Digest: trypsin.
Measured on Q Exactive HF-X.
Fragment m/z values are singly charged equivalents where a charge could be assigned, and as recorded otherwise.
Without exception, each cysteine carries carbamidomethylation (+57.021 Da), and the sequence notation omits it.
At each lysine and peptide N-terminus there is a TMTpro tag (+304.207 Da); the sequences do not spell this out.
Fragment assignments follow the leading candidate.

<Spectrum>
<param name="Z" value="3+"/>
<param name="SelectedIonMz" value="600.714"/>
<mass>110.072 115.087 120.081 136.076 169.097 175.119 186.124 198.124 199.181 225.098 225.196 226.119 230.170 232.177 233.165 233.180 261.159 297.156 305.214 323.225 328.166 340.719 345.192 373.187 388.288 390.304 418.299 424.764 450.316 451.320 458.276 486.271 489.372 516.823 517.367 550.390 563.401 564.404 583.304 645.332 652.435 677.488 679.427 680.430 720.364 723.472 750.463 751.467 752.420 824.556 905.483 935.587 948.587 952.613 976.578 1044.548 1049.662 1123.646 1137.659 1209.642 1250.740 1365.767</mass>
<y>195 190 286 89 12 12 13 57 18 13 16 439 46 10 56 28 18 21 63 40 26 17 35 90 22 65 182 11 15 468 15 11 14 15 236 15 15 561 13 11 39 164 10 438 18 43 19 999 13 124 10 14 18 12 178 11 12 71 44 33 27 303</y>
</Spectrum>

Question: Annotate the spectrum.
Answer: 120.081 immonium F | 136.076 immonium Y | 169.097 internal AP | 198.124 internal PQ-CO | 226.119 internal PQ | 233.165 internal FI-CO | 261.159 internal FI | 297.156 internal APQ | 305.214 whole tag | 373.187 internal PQF | 390.304 a1 | 418.299 b1 | 451.320 y1 | 486.271 internal PQFI | 489.372 a2 | 516.823 y6-NH3++ | 517.367 b2 | 564.404 y2 | 652.435 a3 | 677.488 y3 | 680.430 b3 | 723.472 a4 | 751.467 b4 | 824.556 y4 | 935.587 y5-NH3 | 948.587 a6 | 952.613 y5 | 976.578 b6 | 1049.662 y6 | 1123.646 b7

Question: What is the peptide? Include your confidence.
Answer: IVYAPQFILK (99%)

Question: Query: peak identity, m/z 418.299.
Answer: m/z 418.299 is identified as b1, representing the first residue (I), charge 1+.

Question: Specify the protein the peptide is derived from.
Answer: Collagen alpha-3(VI) chain isoform X1 (COL6A3, A0A9F5IM57), residues 986 to 995.